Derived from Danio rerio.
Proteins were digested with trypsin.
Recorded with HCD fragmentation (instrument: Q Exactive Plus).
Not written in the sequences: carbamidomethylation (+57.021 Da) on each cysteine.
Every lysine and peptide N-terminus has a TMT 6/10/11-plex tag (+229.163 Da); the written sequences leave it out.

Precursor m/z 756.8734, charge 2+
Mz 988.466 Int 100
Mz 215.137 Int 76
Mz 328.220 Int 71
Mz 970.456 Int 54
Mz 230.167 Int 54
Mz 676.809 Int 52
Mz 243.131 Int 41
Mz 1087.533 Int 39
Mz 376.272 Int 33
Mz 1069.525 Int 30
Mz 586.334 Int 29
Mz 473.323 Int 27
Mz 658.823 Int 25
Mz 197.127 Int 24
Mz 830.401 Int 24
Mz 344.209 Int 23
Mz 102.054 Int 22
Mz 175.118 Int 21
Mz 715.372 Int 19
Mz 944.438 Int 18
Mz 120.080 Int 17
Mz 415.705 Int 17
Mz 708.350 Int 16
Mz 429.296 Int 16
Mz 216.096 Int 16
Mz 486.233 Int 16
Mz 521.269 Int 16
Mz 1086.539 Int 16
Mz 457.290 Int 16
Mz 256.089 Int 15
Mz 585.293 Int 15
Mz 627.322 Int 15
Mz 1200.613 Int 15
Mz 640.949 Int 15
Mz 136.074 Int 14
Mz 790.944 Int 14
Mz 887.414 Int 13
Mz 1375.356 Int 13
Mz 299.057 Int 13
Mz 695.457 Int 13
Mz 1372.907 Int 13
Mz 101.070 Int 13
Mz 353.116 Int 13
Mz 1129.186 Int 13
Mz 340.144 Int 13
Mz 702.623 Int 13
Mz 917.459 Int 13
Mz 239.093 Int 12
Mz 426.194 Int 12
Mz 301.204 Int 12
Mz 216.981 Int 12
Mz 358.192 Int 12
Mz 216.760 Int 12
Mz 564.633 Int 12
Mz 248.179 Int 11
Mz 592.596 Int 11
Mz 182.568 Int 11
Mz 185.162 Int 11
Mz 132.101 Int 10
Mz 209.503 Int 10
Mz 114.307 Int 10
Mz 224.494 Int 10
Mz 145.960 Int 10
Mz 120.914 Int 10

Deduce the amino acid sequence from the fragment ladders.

The 2+ precursor at m/z 756.8734 corresponds to a neutral mass of 1511.732 Da.

From a start of one proton (1.007), the b ions read from the N-terminal end:
b1 344.209: +343.202 = N with the terminal +229.16
b2 457.290: +113.081 = L/I
b3 586.334: +129.044 = E
b4 715.372: +129.038 = E
b5 830.401: +115.029 = D
b6 887.414: +57.013 = G
b7 988.466: +101.052 = T
b8 1087.533: +99.067 = V
b9 1200.613: +113.080 = L/I
Spacing between the final b ion and MH+ minus water: 294.12 = a gap, perhaps F + M(+15.99), or M + Y

Together the steps give NLEEDGTVL[gap 294.12], with each open stretch written as its mass. L is written for L/I.

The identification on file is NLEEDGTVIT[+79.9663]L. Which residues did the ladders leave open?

294.12 = T[+79.9663]L (calculated 294.098)
Its calculated mass is 1511.732 Da, and the precursor gives 1511.732.

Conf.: near certain
Explained peaks: 102.054 immonium E, 132.101 y1, 215.137 y2-H3PO4, 230.167 whole tag, 243.131 int LE, 328.220 y3-H3PO4, 344.209 b1, 426.194 y3, 429.296 a2, 457.290 b2, 586.334 b3, 715.372 b4, 830.401 b5, 887.414 b6, 970.456 b7-H2O, 988.466 b7, 1069.525 b8-H2O, 1087.533 b8, 1200.613 b9